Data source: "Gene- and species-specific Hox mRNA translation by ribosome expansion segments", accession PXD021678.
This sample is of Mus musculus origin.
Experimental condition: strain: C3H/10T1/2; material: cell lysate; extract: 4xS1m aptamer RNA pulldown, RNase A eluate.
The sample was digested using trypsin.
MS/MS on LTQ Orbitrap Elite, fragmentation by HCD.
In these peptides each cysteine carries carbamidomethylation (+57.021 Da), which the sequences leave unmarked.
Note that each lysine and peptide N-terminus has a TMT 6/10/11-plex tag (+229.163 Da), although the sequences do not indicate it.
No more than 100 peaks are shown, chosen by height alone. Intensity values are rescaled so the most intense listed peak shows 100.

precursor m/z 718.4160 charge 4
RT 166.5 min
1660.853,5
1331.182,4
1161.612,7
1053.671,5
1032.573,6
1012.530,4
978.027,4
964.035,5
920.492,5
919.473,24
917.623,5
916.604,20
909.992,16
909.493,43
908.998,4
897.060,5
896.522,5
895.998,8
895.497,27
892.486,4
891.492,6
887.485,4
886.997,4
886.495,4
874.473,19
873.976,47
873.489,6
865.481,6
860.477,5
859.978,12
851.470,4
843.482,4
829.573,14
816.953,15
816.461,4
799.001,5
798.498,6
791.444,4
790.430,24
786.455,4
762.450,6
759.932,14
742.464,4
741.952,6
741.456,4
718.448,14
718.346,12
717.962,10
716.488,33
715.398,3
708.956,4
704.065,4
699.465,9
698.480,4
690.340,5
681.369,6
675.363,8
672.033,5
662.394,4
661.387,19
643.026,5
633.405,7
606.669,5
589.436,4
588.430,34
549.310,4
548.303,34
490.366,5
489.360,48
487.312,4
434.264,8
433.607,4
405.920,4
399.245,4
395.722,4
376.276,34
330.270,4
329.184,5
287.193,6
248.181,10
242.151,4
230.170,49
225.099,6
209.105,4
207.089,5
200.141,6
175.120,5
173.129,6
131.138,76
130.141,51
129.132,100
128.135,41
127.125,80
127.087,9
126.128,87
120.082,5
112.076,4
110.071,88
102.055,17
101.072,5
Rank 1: GFNLEELEKNNAHSIQVLK
Estimated confidence: 99%
Formula: C120[13C]12H215N30[15N]3O37
Error: +2.7 ppm
Bonds covered: 16 of 18
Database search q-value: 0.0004
Protein match: Guanine nucleotide-binding protein-like 3 (Gnl3, Q8CI11)
Species: Mus musculus
Labelled peaks: 101.07 -> Q immonium, 102.06 -> E immonium, 110.07 -> H immonium, 120.08 -> F immonium, 126.13 -> reporter ion, 127.13 -> reporter ion, 128.14 -> reporter ion, 129.13 -> reporter ion, 130.14 -> reporter ion, 131.14 -> reporter ion, 207.09 -> HS-H2O internal, 209.11 -> AH internal, 225.10 -> HS internal, 230.17 -> whole tag, 242.15 -> IQ internal, 287.19 -> b1+, 329.18 -> SIQ internal, 376.28 -> y1+, 434.26 -> b2+, 487.31 -> EK internal, 489.36 -> y2+, 490.37 -> y2+ M+1, 548.30 -> b3+, 549.31 -> b3+ M+1, 588.43 -> y3+, 589.44 -> y3+ M+1, 661.39 -> b4+, 662.39 -> b4+ M+1, 681.37 -> b14+++, 698.48 -> y4-H2O+, 699.47 -> y4-NH3+, 715.40 -> EKNN internal, 716.49 -> y4+, 759.93 -> b9++, 790.43 -> b5+, 816.95 -> b10++, 829.57 -> y5+, 873.98 -> b11++, 874.47 -> b11++ M+1, 909.49 -> b12++, 909.99 -> b12++ M+1, 916.60 -> y6+, 919.47 -> b6+, 978.03 -> b13++, 1012.53 -> b14-H2O++, 1053.67 -> y7+